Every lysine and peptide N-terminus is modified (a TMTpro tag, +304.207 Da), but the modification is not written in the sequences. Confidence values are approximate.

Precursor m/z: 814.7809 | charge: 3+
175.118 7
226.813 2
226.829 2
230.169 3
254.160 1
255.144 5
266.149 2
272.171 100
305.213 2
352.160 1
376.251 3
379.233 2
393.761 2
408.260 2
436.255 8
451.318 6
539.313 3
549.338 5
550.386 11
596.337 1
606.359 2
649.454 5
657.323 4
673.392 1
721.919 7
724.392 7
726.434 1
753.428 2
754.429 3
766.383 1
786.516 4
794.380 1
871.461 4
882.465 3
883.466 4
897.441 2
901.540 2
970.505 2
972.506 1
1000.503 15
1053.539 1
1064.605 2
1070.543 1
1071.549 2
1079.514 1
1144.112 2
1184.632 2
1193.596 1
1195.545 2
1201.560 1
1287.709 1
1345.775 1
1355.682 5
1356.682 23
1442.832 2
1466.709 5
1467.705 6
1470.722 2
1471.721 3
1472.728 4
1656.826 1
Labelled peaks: 451.318 = y1+ +K, 550.386 = y2+ +V, 649.454 = y3+ +V, 786.516 = y4+ +H, 393.761 = y4++, 901.540 = y5+ +D, 1064.605 = y6+ +Y, 1345.775 = y9+ +PAL, 673.392 = y9++, 1442.832 = y10+ +P, 721.919 = y10++, 376.251 = b1+ +A, 539.313 = b2+ +Y, 596.337 = b3+ +G, 724.392 = b4+ +Q, 871.461 = b5+ +F, 1000.503 = b6+ +E, 1656.826 = b12+, 897.441 = b13++ +H, 972.506 = a6+, 266.149 = int(PPA), 352.160 = int(DHV), 379.233 = int(PPAL), 657.323 = int(PPALYD), 305.213 = tag ion
Proposed sequence: AYGQFEPPALYDHVVK (0.99)
Modifications: only the fixed ones
Mass error: -1.3 ppm
Explained intensity: 30%
Residues whose order the peaks leave open: P8-L10
Probable co-eluting peptide: MLGFESTIGDPR, 2+, precursor 813.93. Ions: 175.118 = y1+, 272.171 = y2+, 549.338 = b2+, 606.359 = b3+, 753.428 = b4+, 882.465 = b5+, 1070.543 = b7+, 1355.682 = b10+

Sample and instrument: Proteolytic enzyme: trypsin. The instrument in this experiment was Orbitrap Fusion Lumos.